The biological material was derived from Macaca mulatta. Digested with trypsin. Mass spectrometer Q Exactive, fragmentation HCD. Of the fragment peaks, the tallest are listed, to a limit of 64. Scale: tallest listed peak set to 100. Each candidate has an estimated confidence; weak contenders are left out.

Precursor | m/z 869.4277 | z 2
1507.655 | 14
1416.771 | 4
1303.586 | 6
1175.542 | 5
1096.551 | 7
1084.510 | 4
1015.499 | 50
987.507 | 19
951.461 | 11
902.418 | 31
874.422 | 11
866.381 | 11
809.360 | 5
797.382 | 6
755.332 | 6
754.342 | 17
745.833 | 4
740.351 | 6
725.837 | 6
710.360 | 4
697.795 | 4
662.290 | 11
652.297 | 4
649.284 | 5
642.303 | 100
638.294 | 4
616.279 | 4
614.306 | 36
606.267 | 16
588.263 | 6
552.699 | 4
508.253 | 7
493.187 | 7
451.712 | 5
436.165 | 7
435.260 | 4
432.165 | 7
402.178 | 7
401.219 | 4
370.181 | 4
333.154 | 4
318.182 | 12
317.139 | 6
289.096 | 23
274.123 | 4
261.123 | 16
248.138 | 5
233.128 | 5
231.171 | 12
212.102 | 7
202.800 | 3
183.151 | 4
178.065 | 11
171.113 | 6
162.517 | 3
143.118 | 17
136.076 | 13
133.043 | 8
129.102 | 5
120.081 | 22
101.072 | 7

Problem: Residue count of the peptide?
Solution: Peptide length = 14 residues.

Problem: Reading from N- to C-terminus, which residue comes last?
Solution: V, valine.

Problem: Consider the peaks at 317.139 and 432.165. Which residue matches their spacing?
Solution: Taking the difference yields 115.026, in agreement with aspartate (D), residue mass 115.027.

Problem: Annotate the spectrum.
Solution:
y2 +IV 231.171
y4 +FG 435.260
y9 1096.551
b2 +C[Carbamidomethyl]R 317.139
b3 +D 432.165
b5 +PL 642.303
b7 +PY 902.418
b7²⁺ 451.712
b8 +I 1015.499
b8²⁺ 508.253
b9 +C[Carbamidomethyl] 1175.542
b9²⁺ 588.263
b10 +Q 1303.586
b10²⁺ 652.297
b11²⁺ +F 725.837
b12²⁺ +G 754.342
b12-NH3²⁺ 745.833
a1 133.043
a5 614.306
a7 874.422
a8 987.507
GI-CO internal 143.118
GI internal 171.113
PY-CO internal 233.128
PY internal 261.123
IC[Carbamidomethyl] internal 274.123
C[Carbamidomethyl]Q internal 289.096
FGI internal 318.182
QFG internal 333.154
IC[Carbamidomethyl]Q internal 402.178
C[Carbamidomethyl]QF internal 436.165
C[Carbamidomethyl]QFG internal 493.187
PYIC[Carbamidomethyl]QF internal 809.360
immonium Q 101.072
immonium F 120.081
immonium Y 136.076

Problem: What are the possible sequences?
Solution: C[Carbamidomethyl]RDPLPYIC[Carbamidomethyl]QFGIV [99%]